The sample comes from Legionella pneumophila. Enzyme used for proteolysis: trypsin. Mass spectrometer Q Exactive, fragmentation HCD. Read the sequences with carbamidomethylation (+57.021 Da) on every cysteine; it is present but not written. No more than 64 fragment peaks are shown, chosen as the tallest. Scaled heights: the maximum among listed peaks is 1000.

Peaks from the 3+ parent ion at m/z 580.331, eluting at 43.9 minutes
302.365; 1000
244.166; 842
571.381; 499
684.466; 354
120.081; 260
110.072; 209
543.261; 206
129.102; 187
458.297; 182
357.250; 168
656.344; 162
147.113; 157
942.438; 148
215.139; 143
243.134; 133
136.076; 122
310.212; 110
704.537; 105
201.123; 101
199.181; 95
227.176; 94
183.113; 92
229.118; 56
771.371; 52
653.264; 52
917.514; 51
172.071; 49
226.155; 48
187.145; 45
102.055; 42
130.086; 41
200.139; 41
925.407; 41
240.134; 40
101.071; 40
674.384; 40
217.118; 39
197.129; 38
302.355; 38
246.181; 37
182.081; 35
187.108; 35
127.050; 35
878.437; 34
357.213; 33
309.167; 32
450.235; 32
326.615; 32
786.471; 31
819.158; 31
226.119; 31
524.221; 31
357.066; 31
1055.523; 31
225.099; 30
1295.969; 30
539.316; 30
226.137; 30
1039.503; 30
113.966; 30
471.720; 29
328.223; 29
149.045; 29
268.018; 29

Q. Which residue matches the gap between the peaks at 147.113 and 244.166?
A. Gap: 97.053 | Match: proline (P) | Residue mass: 97.053

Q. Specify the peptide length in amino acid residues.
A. Peptide length = 16 residues.

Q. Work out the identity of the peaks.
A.
- imm Q, 101.071
- y1-18, 129.102
- y1-17, 130.086
- y1, 147.113
- int GN, 172.071
- int IT-28, 187.145
- int IT-18, 197.129
- int LL-28, 199.181
- int ID-28, 201.123
- int IT, 215.139
- int PQ, 226.119
- y2-18, 226.155
- int LL, 227.176
- int ID, 229.118
- y2, 244.166
- int LIT-18, 310.212
- int LIT, 328.223
- y3, 357.250
- y4, 458.297
- b5, 543.261
- y5, 571.381
- b6, 656.344
- y6, 684.466
- b7, 771.371
- b9-64, 878.437
- b9-17, 925.407
- b9, 942.438
- b10, 1055.523

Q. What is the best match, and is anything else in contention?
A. LPQGM[Oxidation]IDGNLLITLPK, 99%

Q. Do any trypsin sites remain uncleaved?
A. None.

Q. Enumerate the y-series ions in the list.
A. y1, y2, y3, y4, y5 and y6.

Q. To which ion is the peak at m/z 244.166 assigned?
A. The m/z 244.166 peak is y2, meaning the last 2 residues (PK), charge 1+.